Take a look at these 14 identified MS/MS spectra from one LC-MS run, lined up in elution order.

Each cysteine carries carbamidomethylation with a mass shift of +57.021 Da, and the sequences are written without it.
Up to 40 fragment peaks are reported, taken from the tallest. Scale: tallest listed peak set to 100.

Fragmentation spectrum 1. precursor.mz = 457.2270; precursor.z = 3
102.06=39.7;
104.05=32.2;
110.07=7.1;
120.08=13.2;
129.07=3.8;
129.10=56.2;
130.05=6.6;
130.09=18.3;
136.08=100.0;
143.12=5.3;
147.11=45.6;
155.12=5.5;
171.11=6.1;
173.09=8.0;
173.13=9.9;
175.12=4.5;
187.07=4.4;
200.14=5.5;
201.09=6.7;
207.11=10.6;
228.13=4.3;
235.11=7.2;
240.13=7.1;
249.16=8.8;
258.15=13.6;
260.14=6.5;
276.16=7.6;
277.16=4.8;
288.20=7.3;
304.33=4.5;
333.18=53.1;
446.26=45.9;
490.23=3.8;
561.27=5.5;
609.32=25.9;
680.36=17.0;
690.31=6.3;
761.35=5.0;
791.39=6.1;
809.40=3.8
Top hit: MKETAEAYLGEK 0.99
Peaks accounted for: 136.08 (Imm-Y); 129.10 (y1-H2O); 333.18 (y3); 446.26 (y4); 147.11 (y1); 102.06 (Imm-E); 104.05 (Imm-M); 609.32 (y5); 130.09 (y1-NH3); 680.36 (y6); 258.15 (y2-H2O); 207.11 (internal-AY-CO); 249.16 (internal-YL-CO); 173.09 (internal-TA); 276.16 (y2); 235.11 (internal-AY); 201.09 (internal-AE); 260.14 (b2); 690.31 (b6); 791.39 (y7-H2O); 171.11 (internal-LG); 561.27 (b5); 143.12 (internal-LG-CO); 761.35 (b7); 277.16 (internal-YL); 187.07 (internal-GE); 809.40 (y7); 490.23 (b4)

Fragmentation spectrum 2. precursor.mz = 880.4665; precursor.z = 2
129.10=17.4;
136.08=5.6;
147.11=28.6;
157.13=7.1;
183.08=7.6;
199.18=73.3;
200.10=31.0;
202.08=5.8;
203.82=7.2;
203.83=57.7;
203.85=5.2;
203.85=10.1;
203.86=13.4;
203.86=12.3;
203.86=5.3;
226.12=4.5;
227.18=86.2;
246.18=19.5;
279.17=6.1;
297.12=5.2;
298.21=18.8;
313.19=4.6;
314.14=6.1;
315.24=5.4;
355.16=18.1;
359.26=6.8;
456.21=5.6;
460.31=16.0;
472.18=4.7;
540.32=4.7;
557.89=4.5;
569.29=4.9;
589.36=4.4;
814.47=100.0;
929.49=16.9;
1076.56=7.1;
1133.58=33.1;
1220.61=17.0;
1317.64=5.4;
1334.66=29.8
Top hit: LLAQNSGFDPQETIVK 0.99
Peaks accounted for: 814.47 (y7); 227.18 (b2); 199.18 (a2); 1133.58 (y10); 200.10 (internal-AQ); 1334.66 (y12); 147.11 (y1); 246.18 (y2); 298.21 (b3); 355.16 (internal-PQE); 129.10 (y1-H2O); 1220.61 (y11); 929.49 (y8); 460.31 (y4); 1076.56 (y9); 359.26 (y3); 314.14 (internal-AQN); 202.08 (internal-NS); 456.21 (internal-PQET); 1317.64 (y12-NH3); 569.29 (internal-PQETI); 540.32 (b5); 313.19 (internal-LAQ); 226.12 (internal-PQ); 589.36 (y5)

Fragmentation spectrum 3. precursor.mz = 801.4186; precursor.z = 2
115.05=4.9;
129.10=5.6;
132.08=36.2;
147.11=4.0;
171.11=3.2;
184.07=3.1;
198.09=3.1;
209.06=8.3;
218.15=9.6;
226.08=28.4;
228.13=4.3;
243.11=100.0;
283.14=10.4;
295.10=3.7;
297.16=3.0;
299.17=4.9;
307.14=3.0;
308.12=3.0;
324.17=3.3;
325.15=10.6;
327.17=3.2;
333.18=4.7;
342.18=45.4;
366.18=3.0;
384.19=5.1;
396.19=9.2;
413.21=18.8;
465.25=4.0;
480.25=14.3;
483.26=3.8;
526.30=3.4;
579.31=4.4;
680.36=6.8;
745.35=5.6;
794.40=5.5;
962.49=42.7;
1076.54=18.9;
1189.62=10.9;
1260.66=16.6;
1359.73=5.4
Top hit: NQVALNPANTVFDAK 0.99
Peaks accounted for: 243.11 (b2); 342.18 (b3); 962.49 (y9); 226.08 (b2-NH3); 1076.54 (y10); 413.21 (b4); 1260.66 (y12); 480.25 (y4); 1189.62 (y11); 325.15 (b3-NH3); 283.14 (internal-NPA); 218.15 (y2); 396.19 (b4-NH3); 680.36 (y6); 129.10 (y1-H2O); 794.40 (y7); 1359.73 (y13); 384.19 (internal-PANT); 299.17 (internal-QVA); 333.18 (y3); 579.31 (y5); 228.13 (internal-QV); 147.11 (y1); 483.26 (internal-PANTV); 526.30 (b5); 324.17 (b3-H2O); 171.11 (internal-VA)

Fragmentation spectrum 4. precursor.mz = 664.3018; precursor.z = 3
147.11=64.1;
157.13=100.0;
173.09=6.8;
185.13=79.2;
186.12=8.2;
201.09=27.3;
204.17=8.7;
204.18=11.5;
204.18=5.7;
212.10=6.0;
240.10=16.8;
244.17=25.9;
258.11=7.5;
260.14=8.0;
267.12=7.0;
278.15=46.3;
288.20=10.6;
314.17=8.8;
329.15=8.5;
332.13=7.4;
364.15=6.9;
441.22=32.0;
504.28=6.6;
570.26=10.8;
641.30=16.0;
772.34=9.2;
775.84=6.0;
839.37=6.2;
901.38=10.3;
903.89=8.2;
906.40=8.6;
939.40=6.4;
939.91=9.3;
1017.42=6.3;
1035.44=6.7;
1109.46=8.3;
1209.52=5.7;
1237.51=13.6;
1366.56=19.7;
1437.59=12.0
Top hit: LAEQAERYEEMAEYMK 0.99
Peaks accounted for: 157.13 (a2); 185.13 (b2); 147.11 (y1); 278.15 (y2); 441.22 (y3); 201.09 (internal-AE); 240.10 (internal-EQ-H2O); 641.30 (y5); 570.26 (y4); 901.38 (y7); 939.91 (y15++ isotope); 772.34 (y6); 314.17 (b3); 329.15 (internal-AEQ); 903.89 (y14++); 260.14 (y2-H2O); 258.11 (internal-EQ); 332.13 (internal-EMA); 364.15 (internal-AEY); 173.09 (internal-AE-CO); 939.40 (y15++); 839.37 (y13++); 775.84 (b13++)

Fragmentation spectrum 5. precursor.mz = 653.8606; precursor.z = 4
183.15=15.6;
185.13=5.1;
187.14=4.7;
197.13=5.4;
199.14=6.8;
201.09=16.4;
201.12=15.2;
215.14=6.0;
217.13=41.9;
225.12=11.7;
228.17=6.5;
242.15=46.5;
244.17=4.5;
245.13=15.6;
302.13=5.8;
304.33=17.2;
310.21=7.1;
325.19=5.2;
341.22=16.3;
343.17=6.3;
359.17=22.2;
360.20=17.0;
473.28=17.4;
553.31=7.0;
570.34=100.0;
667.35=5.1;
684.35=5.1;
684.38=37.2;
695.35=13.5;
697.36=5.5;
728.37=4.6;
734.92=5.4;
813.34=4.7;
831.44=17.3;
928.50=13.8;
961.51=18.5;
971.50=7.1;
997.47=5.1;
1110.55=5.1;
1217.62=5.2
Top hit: LQVKPEEHPVLLTEAPFNPIANR 0.90
Peaks accounted for: 570.34 (y5); 242.15 (b2); 217.13 (internal-PF-CO); 684.38 (y6); 359.17 (internal-PFN); 961.51 (b8); 473.28 (y4); 831.44 (y7); 360.20 (y3); 201.09 (internal-EA); 341.22 (b3); 245.13 (internal-PF); 928.50 (y8); 225.12 (b2-NH3); 310.21 (internal-PVL); 553.31 (y5-NH3); 228.17 (internal-VK); 343.17 (y3-NH3); 215.14 (internal-LT); 302.13 (internal-TEA); 197.13 (internal-PV); 325.19 (internal-NPI); 667.35 (y6-NH3); 185.13 (internal-IA); 187.14 (internal-LT-CO)

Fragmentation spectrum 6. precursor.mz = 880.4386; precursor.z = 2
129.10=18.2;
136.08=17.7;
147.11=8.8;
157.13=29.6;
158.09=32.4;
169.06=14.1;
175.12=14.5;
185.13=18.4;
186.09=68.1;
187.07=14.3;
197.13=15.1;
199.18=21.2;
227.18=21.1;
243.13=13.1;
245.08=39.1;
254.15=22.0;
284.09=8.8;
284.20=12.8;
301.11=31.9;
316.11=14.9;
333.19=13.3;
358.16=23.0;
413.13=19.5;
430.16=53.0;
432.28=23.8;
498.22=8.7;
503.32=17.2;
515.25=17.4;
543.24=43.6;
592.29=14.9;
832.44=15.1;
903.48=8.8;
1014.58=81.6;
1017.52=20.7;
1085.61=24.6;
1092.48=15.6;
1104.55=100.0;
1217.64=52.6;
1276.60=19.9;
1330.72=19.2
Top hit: NADELISNAEEAATALK 0.99
Peaks accounted for: 1104.55 (y11); 186.09 (b2); 430.16 (b4); 1217.64 (y12); 543.24 (b5); 245.08 (internal-DE); 158.09 (a2); 301.11 (b3); 157.13 (internal-AL-CO); 432.28 (y4); 358.16 (internal-DEL); 199.18 (internal-LI-CO); 227.18 (internal-LI); 1017.52 (y10); 413.13 (b4-NH3); 1330.72 (y13); 185.13 (internal-AL); 129.10 (y1-H2O); 515.25 (a5); 503.32 (y5); 832.44 (y8); 316.11 (internal-ADE); 187.07 (internal-AD); 169.06 (b2-NH3); 243.13 (internal-EL); 147.11 (y1); 284.09 (b3-NH3); 903.48 (y9)

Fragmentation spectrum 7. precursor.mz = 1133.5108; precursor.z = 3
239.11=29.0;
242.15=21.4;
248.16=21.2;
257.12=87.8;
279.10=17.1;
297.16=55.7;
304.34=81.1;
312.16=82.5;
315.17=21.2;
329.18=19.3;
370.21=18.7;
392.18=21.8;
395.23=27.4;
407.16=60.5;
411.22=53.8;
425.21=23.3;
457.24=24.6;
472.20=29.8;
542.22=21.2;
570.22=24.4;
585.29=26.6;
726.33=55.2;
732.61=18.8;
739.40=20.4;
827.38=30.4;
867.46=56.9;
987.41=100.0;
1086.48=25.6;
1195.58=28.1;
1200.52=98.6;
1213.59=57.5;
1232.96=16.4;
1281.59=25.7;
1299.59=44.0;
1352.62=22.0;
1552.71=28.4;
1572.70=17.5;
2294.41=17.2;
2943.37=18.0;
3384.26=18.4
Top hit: AGYDYLATAAHFAAESSTGTNVNVCTTDDFTK 0.90
Peaks accounted for: 987.41 (y8); 1200.52 (y10); 407.16 (b4); 297.16 (internal-TNV-H2O); 726.33 (y6); 1299.59 (y11); 827.38 (y7); 1552.71 (b15); 395.23 (y3); 1281.59 (b12); 1086.48 (y9); 570.22 (b5); 1352.62 (b13); 392.18 (internal-DYL); 248.16 (y2); 315.17 (internal-TNV); 542.22 (a5)

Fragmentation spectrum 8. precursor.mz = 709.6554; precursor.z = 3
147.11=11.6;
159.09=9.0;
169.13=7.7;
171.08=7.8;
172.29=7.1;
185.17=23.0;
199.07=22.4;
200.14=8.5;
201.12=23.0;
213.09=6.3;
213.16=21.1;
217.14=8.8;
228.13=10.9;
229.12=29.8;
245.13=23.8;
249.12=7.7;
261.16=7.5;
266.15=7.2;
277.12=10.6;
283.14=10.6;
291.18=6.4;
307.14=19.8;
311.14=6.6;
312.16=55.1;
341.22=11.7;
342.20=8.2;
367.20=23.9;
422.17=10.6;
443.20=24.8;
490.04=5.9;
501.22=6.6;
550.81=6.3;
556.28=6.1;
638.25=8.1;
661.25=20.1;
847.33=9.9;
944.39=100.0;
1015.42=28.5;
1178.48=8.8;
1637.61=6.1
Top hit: ESLMLVEFYAPWCGHCK 0.99
Peaks accounted for: 944.39 (y7); 312.16 (b3-H2O); 229.12 (internal-VE); 1015.42 (y8); 443.20 (b4-H2O); 245.13 (internal-LM); 185.17 (internal-LV-CO); 201.12 (internal-SL); 199.07 (b2-H2O); 213.16 (internal-LV); 661.25 (y5); 307.14 (y2); 147.11 (y1); 277.12 (internal-EF); 283.14 (internal-FY-CO); 847.33 (y6); 159.09 (Imm-W); 217.14 (internal-LM-CO); 1178.48 (y9); 342.20 (internal-LVE); 638.25 (internal-PWCGH); 249.12 (internal-EF-CO); 311.14 (internal-FY); 501.22 (y4); 556.28 (b5-H2O)

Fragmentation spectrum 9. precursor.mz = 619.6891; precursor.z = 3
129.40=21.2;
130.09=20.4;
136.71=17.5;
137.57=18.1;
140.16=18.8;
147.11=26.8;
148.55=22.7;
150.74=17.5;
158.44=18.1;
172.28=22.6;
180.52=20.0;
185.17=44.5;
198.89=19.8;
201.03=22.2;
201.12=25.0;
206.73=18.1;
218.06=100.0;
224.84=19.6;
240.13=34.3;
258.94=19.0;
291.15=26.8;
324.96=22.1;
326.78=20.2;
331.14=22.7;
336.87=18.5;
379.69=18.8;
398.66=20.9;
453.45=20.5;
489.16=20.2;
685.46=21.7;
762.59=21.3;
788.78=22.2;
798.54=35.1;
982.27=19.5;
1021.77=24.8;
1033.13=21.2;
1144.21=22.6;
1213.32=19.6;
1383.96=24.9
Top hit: GCIVDSQLSVLNLVIVK 0.90
Peaks accounted for: 218.06 (b2); 798.54 (y7); 147.11 (y1); 331.14 (b3); 685.46 (y6); 130.09 (y1-NH3)

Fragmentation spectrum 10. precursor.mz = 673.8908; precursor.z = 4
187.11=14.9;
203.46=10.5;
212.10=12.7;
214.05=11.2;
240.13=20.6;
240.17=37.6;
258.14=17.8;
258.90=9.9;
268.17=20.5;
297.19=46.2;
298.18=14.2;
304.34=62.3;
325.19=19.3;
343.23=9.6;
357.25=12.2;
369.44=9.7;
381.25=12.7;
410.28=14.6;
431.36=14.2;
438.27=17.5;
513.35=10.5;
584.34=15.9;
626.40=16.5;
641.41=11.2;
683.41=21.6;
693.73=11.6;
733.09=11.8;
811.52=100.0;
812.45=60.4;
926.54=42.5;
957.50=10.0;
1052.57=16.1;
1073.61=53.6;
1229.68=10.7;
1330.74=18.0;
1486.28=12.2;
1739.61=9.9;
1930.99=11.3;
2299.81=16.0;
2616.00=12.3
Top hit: TGKPLSVELGPGILGSIFDGIQRPLK 0.90
Peaks accounted for: 811.52 (y7); 812.45 (b8); 1073.61 (y9); 926.54 (y8); 683.41 (b7); 240.13 (internal-LGS-H2O); 268.17 (internal-LGP); 325.19 (internal-LGPG); 1330.74 (y12); 258.14 (internal-LGS); 438.27 (internal-PGILG); 584.34 (b6); 187.11 (internal-SV); 298.18 (internal-PLS); 381.25 (internal-PGIL); 212.10 (internal-GPG); 357.25 (y3); 641.41 (y5); 513.35 (y4)

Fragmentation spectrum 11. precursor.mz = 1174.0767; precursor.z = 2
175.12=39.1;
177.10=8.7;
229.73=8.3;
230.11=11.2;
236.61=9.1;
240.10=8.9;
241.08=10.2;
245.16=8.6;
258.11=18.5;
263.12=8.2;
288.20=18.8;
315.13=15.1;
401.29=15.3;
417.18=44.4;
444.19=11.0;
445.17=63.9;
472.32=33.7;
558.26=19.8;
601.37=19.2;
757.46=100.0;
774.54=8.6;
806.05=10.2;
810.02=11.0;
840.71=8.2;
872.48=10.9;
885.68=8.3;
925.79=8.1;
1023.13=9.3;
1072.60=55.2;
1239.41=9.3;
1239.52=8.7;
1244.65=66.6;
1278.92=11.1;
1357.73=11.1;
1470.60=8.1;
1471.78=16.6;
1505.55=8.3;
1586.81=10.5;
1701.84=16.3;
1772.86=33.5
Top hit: QEGFLADDNLGDSLDGVEALIR 0.99
Peaks accounted for: 757.46 (y7); 1244.65 (y12); 445.17 (b4-NH3); 1072.60 (y10); 175.12 (y1); 472.32 (y4); 1772.86 (y17); 558.26 (b5-NH3); 601.37 (y5); 288.20 (y2); 258.11 (b2); 1471.78 (y14); 1701.84 (y16); 401.29 (y3); 315.13 (b3); 230.11 (a2); 1357.73 (y13); 444.19 (b4-H2O); 872.48 (y8); 1586.81 (y15); 241.08 (b2-NH3); 240.10 (b2-H2O)

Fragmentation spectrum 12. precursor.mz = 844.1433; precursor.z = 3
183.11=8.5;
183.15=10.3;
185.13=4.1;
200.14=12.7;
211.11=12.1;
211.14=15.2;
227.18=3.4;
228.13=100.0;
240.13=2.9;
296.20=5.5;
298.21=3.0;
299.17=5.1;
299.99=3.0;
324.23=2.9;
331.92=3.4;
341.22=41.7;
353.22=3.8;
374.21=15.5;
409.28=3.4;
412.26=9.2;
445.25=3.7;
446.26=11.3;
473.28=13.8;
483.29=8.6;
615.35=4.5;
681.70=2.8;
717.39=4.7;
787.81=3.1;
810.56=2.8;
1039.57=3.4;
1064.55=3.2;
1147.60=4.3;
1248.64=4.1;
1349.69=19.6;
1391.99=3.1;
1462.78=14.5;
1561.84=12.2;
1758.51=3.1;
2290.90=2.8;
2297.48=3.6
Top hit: INLIAAPLYVITTTTLDRDEGLK 0.90
Peaks accounted for: 228.13 (b2); 341.22 (b3); 1349.69 (y12); 374.21 (internal-PLY); 211.14 (internal-PL); 1462.78 (y13); 473.28 (internal-PLYV); 200.14 (a2); 1561.84 (y14); 211.11 (b2-NH3); 446.26 (y4); 183.15 (internal-PL-CO); 412.26 (internal-NLIA); 717.39 (y6); 1147.60 (y10); 1248.64 (y11); 185.13 (internal-IA); 353.22 (internal-IAAP); 445.25 (internal-APLY); 227.18 (internal-LI); 298.21 (internal-LIA); 240.13 (internal-AAP)

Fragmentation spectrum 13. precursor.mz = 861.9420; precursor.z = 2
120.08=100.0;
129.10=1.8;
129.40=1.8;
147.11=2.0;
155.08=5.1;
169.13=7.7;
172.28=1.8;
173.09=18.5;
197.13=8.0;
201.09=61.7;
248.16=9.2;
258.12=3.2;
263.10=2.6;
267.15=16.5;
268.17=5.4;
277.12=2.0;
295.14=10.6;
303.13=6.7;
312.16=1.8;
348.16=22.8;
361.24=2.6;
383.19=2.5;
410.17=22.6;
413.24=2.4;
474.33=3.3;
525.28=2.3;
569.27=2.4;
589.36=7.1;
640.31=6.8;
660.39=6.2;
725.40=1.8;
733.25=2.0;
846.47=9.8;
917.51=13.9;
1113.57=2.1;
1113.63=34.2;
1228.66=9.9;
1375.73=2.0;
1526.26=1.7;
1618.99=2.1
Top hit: AEFFDPVAWADLLTK 0.99
Peaks accounted for: 120.08 (Imm-F); 201.09 (b2); 1113.63 (y10); 348.16 (b3); 410.17 (internal-FFD); 173.09 (a2); 267.15 (internal-FF-CO); 917.51 (y8); 295.14 (internal-FF); 1228.66 (y11); 846.47 (y7); 248.16 (y2); 197.13 (internal-PV); 169.13 (internal-PV-CO); 589.36 (y5); 640.31 (internal-PVAWAD); 660.39 (y6); 268.17 (internal-PVA); 474.33 (y4); 258.12 (internal-AW); 263.10 (internal-FD); 361.24 (y3); 383.19 (internal-DPVA); 413.24 (internal-ADLL); 525.28 (internal-PVAWA); 1375.73 (y12); 147.11 (y1); 277.12 (internal-EF); 312.16 (internal-DPV); 129.10 (y1-H2O)

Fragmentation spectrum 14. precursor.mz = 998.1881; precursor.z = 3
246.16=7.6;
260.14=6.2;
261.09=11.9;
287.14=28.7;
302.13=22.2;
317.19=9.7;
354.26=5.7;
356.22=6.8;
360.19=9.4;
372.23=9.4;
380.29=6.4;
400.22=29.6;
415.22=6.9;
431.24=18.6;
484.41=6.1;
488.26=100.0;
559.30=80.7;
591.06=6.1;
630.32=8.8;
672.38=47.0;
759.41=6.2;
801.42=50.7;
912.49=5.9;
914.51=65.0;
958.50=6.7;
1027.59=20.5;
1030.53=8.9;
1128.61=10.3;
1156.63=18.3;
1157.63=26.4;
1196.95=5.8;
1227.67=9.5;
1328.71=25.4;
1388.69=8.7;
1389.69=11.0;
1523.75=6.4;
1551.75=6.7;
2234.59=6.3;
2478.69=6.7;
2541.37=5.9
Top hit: IASGAPVYQAAVMEYLTAEILELAGNAAR 0.99
Peaks accounted for: 488.26 (y5); 559.30 (y6); 914.51 (y9); 801.42 (y8); 672.38 (y7); 400.22 (b5); 287.14 (internal-ASGA); 1328.71 (y13); 302.13 (internal-TAE); 1027.59 (y10); 431.24 (y4); 1156.63 (y11); 261.09 (internal-ME); 1389.69 (b14 isotope); 1128.61 (b12); 317.19 (y3); 1227.67 (y12); 372.23 (a5); 360.19 (internal-PVY); 630.32 (internal-PVYQAA); 1388.69 (b14); 246.16 (y2); 415.22 (internal-LTAE); 356.22 (internal-EIL); 1551.75 (b15); 958.50 (b10); 1523.75 (a15); 759.41 (b8)

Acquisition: Protease for the digest: trypsin. MS/MS acquired on Q Exactive.